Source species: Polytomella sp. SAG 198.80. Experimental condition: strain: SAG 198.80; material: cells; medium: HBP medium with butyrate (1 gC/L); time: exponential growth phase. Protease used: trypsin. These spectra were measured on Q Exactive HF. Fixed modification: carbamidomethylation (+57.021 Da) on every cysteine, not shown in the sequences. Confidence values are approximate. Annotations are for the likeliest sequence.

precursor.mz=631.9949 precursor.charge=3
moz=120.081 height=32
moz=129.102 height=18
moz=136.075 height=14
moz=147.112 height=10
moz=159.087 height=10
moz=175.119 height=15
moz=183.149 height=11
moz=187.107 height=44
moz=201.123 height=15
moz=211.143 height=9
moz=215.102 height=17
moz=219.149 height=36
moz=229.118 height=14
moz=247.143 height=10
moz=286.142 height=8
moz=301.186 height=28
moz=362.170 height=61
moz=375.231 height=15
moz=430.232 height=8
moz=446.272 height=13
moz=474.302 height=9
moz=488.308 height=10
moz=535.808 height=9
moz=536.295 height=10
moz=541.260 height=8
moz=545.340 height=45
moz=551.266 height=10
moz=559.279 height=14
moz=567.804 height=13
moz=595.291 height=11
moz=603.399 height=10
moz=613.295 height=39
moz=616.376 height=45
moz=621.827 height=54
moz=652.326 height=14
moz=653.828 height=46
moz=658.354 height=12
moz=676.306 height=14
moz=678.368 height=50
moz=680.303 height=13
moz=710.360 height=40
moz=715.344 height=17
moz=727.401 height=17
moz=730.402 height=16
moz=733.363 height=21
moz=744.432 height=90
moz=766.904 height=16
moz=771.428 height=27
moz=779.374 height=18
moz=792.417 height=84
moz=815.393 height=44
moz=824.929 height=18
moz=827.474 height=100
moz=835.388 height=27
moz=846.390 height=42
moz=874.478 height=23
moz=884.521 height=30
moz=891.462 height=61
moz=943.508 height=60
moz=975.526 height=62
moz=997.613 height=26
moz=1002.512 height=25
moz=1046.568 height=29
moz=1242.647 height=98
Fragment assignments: 175.12 -> y1 +R | 375.23 -> y3 +TV | 474.30 -> y4 +V | 545.34 -> y5 +A | 616.38 -> y6 +A | 744.43 -> y7 +Q | 891.46 -> y8 +M[Oxidation] | 567.80 -> y10(2+) +DK | 653.83 -> y12(2+) +GD | 710.36 -> y13(2+) +I | 766.90 -> y14(2+) +L | 247.14 -> b2 +FV | 362.17 -> b3 +D | 727.40 -> y7-17 | 827.47 -> y8-64 | 559.28 -> y10-17(2+) | 621.83 -> y12-64(2+) | 678.37 -> y13-64(2+) | 219.15 -> a2 | 120.08 -> imm F
Match: FVDLIGDDKM[Oxidation]QAAVTVR
Conf.: 0.99
Modified residues: oxidation on M10
Elemental formula: C82H136N22O27S
Calculated monoisotopic mass: 1892.9666 Da
Precursor error: -2.0 ppm
Share of listed intensity explained: 42%
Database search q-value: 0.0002
From protein: RNA helicase (PPAR00522_LOCUS5932, A0A7S0UVH6)
Protein positions: 308-324
Observed mass: 1892.963 Da
Order not fixed by the main ion series: F1-V2, G6-D7, D8-K9, T15-V16